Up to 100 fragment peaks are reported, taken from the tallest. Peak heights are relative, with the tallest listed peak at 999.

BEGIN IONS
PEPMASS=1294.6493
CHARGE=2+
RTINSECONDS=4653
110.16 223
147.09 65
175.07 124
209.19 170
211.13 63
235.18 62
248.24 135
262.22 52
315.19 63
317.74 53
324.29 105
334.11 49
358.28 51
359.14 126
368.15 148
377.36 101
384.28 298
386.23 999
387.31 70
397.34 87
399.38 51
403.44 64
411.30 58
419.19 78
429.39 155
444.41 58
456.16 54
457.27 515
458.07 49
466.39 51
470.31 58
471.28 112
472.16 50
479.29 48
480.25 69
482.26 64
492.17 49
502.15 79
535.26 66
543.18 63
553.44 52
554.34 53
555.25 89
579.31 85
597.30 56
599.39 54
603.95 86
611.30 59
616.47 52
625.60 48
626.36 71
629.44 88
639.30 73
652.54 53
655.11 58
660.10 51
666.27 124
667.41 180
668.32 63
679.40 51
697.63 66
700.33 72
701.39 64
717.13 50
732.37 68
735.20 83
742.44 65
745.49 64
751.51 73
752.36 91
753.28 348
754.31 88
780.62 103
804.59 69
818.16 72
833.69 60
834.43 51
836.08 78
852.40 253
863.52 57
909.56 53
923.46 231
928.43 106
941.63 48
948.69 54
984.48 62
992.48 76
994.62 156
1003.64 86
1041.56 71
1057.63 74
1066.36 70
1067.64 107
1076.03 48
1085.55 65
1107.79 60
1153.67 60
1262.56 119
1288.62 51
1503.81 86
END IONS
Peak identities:
* 110.16 = H immonium
* 147.09 = y1
* 248.24 = y2
* 358.28 = a3
* 359.14 = y3-H2O
* 368.15 = b3-H2O
* 377.36 = y3
* 386.23 = b3
* 387.31 = b3 iso1
* 429.39 = a4
* 457.27 = b4
* 492.17 = y4
* 554.34 = b5
* 579.31 = y5
* 666.27 = y6
* 667.41 = b6
* 668.32 = b6 iso1
* 752.36 = y15(2+) or a7
* 753.28 = y7
* 754.31 = y7 iso1
* 780.62 = b7
* 834.43 = y8-H2O
* 852.40 = y8
* 909.56 = b8-H2O
* 923.46 = y9
* 984.48 = b9
* 994.62 = y10
* 1057.63 = a10
* 1067.64 = b10-H2O
* 1085.55 = b10
* 1503.81 = y15
Ranked matches:
1) TFHAPLIM(+15.99)GTPGLELAAVSSSDETK - very high
Mods: oxidation on M8 | Molecular formula: C113H182N28O39S | Precursor error: +0.0 ppm | Share of listed intensity explained: 50% | Bonds covered: 17 of 24

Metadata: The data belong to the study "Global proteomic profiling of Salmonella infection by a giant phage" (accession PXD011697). Sample details: organism: Salmonella enterica serovar Typhimurium; material: cells; medium: M9CA medium with glucose. Proteins were proteolysed with trypsin. Instrument for these spectra: Orbitrap Fusion Lumos. Low-resolution MS/MS; allow 0.5 m/z on fragment masses.